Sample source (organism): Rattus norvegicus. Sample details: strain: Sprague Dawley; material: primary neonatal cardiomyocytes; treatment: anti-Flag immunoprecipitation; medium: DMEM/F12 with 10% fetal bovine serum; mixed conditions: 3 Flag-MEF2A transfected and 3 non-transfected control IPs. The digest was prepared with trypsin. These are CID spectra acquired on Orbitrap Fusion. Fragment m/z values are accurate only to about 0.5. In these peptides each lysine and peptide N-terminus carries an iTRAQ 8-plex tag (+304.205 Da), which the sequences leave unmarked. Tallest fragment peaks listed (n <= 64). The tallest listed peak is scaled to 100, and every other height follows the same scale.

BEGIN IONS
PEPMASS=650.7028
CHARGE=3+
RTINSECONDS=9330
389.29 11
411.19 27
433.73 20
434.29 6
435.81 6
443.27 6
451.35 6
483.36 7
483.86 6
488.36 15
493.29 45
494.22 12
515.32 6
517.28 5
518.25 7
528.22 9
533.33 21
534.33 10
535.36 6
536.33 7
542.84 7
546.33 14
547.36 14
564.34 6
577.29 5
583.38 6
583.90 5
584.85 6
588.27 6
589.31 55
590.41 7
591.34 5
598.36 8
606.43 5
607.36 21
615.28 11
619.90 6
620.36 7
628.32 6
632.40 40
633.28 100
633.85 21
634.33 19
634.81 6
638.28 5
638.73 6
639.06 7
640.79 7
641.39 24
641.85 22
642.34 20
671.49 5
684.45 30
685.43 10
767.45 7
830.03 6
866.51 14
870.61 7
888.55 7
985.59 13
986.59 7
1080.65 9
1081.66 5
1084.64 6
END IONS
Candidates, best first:
1. AYDLVVDWPVTLVR	highly likely, 90%
Elemental formula: C85[13C]7H144N21[15N]O24
Error: -3.2 ppm
Explained intensity: 25%
Bond coverage: 7 of 13
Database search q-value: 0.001
Protein match: NADH dehydrogenase [ubiquinone] 1 beta subcomplex subunit 10 (Ndufb10, A6HCX0)
Position in protein: 36-49
Taxon: Rattus norvegicus
Stretches of unproven order: A1-L4, P9-V10, T11-V13
Identified fragments: 488.36 [y(4)] | 684.45 [y(6)] | 870.61 [y(7)] | 435.81 [y(7)^2] | 985.59 [y(8)] | 493.29 [y(8)^2] | 1084.64 [y(9)] | 542.84 [y(9)^2] | 767.45 [b(4)] | 866.51 [b(5)] | 1080.65 [b(7)] | 633.85 [b(8)^2] | 888.55 [b(13)^2] | 685.43 [y(6) M+1] | 986.59 [y(8) M+1] | 1081.66 [b(7) M+1]